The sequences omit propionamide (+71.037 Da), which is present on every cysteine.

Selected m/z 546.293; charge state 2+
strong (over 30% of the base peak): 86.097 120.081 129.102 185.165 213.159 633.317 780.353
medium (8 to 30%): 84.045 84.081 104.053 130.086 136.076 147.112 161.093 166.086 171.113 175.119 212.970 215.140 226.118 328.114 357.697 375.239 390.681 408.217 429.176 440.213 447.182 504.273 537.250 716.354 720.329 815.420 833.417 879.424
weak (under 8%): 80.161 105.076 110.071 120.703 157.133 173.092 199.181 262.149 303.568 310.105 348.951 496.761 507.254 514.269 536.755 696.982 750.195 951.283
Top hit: VLVM[Oxidation]EEISR, 99%
Mods: oxidation on M4
Monoisotopic mass: 1090.5692 Da
Matched intensity: 53%
Bond coverage: 8 of 8
Protein: Isovaleryl-CoA dehydrogenase, mitochondrial (IVD, Q3SZI8)
Protein positions: 112-120
Species: Bos taurus
Specificity: one end was not made by the enzyme
Order not fixed by the main ion series: none
Fragment assignments: 84.05 immonium E-H2O, 86.10 immonium L/I, 104.05 immonium M, 175.12 y1, 185.17 a2, 213.16 b2, 262.15 y2, 375.24 y3, 390.68 y6++, 408.22 y7-CH4SO++, 440.21 y7++, 496.76 y8++, 504.27 y4, 633.32 y5, 716.35 y6-CH4SO, 780.35 y6, 815.42 y7-CH4SO, 879.42 y7

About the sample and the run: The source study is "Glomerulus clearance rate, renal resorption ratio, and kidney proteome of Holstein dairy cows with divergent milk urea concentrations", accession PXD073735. The specimen is from Bos taurus. The sample: strain: German Holstein; material: kidney cortex and medulla; medium: total mixed ration, 15% crude protein. The protease used was trypsin. MS instrument: Q Exactive HF.